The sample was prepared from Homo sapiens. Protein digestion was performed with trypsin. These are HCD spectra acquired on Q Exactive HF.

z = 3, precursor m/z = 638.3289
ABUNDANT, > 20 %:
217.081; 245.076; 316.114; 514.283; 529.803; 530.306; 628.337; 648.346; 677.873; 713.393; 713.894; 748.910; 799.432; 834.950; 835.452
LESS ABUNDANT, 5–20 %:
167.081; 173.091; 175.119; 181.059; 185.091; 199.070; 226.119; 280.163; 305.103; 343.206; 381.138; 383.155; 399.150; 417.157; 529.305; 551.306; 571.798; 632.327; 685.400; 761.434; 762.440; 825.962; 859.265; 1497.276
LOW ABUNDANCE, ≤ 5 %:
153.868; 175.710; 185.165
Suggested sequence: DEATAAVIDLNDRPIGSR, 0.99
Precursor mass error: -0.1 ppm
Bonds covered: 11 of 17
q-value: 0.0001
Source protein: RNA-binding protein 12 (RBM12, Q9NTZ6)
Protein positions: 908-925
Taxon: Homo sapiens
Explained peaks: 175.119 (y1+), 529.305 (y5+), 685.400 (y6+), 343.206 (y6++), 514.283 (y9++), 571.798 (y10++), 628.337 (y11++), 677.873 (y12++), 713.393 (y13++), 748.910 (y14++), 799.432 (y15++), 834.950 (y16++), 245.076 (b2+), 316.114 (b3+), 417.157 (b4+), 825.962 (y16-H2O++), 399.150 (b4-H2O+), 217.081 (a2+), 632.327 (prec-H2O+++), 173.091 (int. AT), 713.894 (y13++ isotope), 835.452 (y16++ isotope)